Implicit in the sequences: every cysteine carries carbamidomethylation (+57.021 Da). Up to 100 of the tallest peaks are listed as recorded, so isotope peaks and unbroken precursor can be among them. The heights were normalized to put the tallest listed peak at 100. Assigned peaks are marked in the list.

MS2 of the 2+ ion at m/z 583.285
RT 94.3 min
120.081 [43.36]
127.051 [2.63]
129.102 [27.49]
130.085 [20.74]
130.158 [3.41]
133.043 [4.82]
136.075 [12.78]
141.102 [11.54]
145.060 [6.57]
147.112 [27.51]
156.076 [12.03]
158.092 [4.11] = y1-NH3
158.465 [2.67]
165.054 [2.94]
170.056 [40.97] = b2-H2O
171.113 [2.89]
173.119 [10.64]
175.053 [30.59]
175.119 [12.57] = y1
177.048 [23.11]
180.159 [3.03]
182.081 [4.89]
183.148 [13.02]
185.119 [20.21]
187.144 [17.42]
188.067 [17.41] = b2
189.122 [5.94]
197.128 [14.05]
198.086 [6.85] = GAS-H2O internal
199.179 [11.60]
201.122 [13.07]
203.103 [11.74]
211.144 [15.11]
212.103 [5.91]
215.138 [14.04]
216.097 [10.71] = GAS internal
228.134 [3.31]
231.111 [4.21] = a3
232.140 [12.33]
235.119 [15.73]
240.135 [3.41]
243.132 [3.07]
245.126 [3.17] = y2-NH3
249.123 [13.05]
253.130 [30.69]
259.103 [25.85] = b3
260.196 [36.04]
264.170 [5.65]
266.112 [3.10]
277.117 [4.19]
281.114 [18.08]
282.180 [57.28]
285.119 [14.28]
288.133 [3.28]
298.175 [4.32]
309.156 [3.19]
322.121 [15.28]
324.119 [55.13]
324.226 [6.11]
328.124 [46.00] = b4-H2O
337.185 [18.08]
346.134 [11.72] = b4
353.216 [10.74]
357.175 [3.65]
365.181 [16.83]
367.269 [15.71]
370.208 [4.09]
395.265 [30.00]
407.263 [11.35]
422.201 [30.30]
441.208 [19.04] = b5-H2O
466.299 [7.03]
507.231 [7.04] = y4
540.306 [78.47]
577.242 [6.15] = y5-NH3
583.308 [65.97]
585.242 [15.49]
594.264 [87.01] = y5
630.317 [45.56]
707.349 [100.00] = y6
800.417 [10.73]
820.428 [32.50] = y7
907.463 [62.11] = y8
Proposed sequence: (carb)-SGASLLSNMSR 90%
Calculated mass: 1164.5557 Da; Intensity explained: 32%; Bond coverage: 7 of 10; Neutral mass: 1164.555 Da; Order taken from the database: S1-G2, N8-S10

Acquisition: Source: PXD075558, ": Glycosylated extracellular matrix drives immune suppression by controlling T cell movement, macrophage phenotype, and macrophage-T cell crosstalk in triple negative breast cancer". The sample originates from Homo sapiens. Enzymatic digestion was performed using trypsin. Instrument = Q Exactive.